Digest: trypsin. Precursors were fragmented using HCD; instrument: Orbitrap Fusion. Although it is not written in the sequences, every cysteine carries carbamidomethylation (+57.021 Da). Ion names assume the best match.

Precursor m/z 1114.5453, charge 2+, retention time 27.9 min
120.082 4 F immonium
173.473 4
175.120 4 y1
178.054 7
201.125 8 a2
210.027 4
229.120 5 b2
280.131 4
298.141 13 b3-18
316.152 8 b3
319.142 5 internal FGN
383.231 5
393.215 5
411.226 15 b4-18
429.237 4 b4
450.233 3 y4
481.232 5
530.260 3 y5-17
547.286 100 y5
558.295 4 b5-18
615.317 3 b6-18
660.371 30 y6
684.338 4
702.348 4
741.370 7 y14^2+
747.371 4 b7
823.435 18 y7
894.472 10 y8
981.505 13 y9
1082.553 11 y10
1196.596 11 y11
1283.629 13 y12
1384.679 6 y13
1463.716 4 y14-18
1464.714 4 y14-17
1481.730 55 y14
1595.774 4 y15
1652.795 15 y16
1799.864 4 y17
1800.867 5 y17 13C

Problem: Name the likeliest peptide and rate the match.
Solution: {"EVSLFGNPTSNTSAYLPSSTR": "99%"}

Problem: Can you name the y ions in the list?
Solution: y1, y4, y5, y6, y7, y8, y9, y10, y11, y12, y13, y14, y15, y16 and y17.

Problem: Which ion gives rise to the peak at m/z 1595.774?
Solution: That's y15 at m/z 1595.774, in other words the last 15 residues (NPTSNTSAYLPSSTR), charge 1+.

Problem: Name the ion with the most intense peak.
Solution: That's y5 at m/z 547.286, in other words the last 5 residues (PSSTR), charge 1+.